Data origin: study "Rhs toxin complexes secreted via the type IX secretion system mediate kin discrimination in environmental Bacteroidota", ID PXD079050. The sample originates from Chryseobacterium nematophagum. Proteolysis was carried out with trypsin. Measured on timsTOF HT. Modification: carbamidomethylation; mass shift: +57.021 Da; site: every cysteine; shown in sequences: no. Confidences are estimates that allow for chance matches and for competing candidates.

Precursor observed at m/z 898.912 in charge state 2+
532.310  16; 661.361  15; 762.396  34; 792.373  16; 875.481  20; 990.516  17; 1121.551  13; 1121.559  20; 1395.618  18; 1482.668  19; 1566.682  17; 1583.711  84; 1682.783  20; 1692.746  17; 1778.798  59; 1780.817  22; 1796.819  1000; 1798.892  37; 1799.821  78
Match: NVTSNCMDITEKQEK, 99%
Calculated mass: 1795.8080 Da
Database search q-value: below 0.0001
Protein match: Thiol-activated cytolysin (D1632_04095, A0A3M7LHV7)
Organism: Chryseobacterium nematophagum
Order not shown by the fragments: N5-C6, K12-K15
Marked peaks:
532.310,y(4)
661.361,y(5)
762.396,y(6)
875.481,y(7)
990.516,y(8)
1121.551,y(9)
1395.618,y(11)
1482.668,y(12)
1566.682,y(13)-NH3
1583.711,y(13)
1682.783,y(14)
1796.819,precursor